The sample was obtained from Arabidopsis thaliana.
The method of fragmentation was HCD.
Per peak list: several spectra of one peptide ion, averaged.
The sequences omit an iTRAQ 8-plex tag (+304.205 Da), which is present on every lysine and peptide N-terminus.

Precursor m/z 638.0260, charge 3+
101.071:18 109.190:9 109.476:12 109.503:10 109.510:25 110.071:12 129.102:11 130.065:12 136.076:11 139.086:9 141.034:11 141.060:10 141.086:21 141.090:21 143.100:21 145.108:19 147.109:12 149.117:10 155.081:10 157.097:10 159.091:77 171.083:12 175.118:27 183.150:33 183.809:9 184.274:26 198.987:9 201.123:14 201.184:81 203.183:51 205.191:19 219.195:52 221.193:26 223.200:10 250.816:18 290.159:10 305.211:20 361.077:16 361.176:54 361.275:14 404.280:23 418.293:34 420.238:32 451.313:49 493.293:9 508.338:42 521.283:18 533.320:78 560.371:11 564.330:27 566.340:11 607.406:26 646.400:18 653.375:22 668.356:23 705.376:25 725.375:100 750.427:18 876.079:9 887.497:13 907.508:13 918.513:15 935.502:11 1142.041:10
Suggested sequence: DTFGPIQVPSDK 99%
Mods: only the fixed ones; Elemental formula: C72[13C]14H138N20[15N]2O26; Share of listed intensity explained: 23%; Bond coverage: 9 of 11; Order taken from the database: P5-I6, Q7-V8
Ion assignments:
101.071 18 imm(Q)
109.190 9 none
109.476 12 none
109.503 10 none
109.510 25 none
110.071 12 none
129.102 11 none
130.065 12 none
136.076 11 none
139.086 9 none
141.034 11 none
141.060 10 none
141.086 21 none
141.090 21 none
143.100 21 none
145.108 19 none
147.109 12 none
149.117 10 none
155.081 10 none
157.097 10 none
159.091 77 none
171.083 12 none
175.118 27 none
183.150 33 none
183.809 9 none
184.274 26 none
198.987 9 none
201.123 14 none
201.184 81 none
203.183 51 none
205.191 19 none
219.195 52 none
221.193 26 none
223.200 10 none
250.816 18 none
290.159 10 none
305.211 20 tag ion
361.077 16 none
361.176 54 none
361.275 14 none
404.280 23 none
418.293 34 none
420.238 32 b1
451.313 49 y1
493.293 9 a2
508.338 42 none
521.283 18 b2
533.320 78 none
560.371 11 none
564.330 27 none
566.340 11 y2
607.406 26 none
646.400 18 none
653.375 22 y3
668.356 23 b3
705.376 25 none
725.375 100 b4
750.427 18 y4
876.079 9 none
887.497 13 none
907.508 13 a6
918.513 15 none
935.502 11 b6
1142.041 10 none